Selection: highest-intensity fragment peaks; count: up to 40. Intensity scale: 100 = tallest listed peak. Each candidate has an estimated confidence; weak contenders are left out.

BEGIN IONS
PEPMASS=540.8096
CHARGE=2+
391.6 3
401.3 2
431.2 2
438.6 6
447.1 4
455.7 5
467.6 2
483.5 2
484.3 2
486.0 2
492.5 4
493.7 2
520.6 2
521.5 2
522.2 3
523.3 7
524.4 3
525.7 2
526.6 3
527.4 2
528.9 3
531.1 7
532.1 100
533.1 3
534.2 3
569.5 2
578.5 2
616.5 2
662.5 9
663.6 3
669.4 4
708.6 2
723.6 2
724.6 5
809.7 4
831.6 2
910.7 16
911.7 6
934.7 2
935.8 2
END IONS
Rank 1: VATFGLTLMK
How sure: 0.99
Modifications: none
Formula: C50H85N11O13S
Mass error: -0.2 ppm
Intensity explained: 61%
Backbone bonds with an ion: 5 of 9
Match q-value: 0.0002
Neutral mass: 1079.605 Da
Residues the ladder does not order: V1-A2, G5-L6, T7-M9
Peak assignments: 492.5 is y4, 532.1 is parent-H2O(2+), 662.5 is y6, 663.6 is y6+i, 809.7 is y7, 910.7 is y8, 911.7 is y8+i, 934.7 is b9, 935.8 is b9+i

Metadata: The analysed material came from Selaginella moellendorffii. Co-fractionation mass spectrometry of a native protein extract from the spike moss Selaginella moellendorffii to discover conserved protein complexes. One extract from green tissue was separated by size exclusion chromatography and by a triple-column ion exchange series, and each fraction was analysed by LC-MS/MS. Digestion of the proteins employed trypsin. The instrument was Orbitrap Fusion Lumos. Fragment masses are of low resolution, good to about 0.5 m/z.